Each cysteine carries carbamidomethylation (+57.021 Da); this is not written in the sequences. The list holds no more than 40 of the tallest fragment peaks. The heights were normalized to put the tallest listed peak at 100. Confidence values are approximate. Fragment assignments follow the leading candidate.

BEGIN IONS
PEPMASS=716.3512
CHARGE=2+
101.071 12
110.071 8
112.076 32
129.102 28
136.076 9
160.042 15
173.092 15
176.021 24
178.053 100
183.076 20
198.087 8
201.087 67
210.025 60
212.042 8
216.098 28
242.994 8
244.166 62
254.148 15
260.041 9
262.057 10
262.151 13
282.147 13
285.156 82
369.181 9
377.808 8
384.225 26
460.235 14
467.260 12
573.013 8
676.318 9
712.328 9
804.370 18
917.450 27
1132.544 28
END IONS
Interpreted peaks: 244.166 y2 +PK; 460.235 y4 +SE; 676.318 y6 +TD; 804.370 y7 +Q; 917.450 y8 +L; 1132.544 y10 +SQ; 201.087 b2 +EA; 129.102 y1-18; 183.076 b2-18; 282.147 b3-18; 369.181 b4-18; 173.092 a2; 101.071 imm. Q
Possible peptides:
  EAVSQLQTDSEPK, probability 99%
Theoretical neutral mass: 1430.6889 Da
Precursor error: -0.7 ppm
From protein: Acrosin-binding protein (ACRBP, Q8NEB7)
Location: 243-255
Species: Homo sapiens
Stretches of unproven order: E1-A2, S4-Q5, T8-D9, S10-E11, P12-K13

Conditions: Digest: trypsin. Tandem mass spectra were obtained on Orbitrap Fusion. Where isotope peaks gave a fragment's charge, it was converted to its singly charged m/z.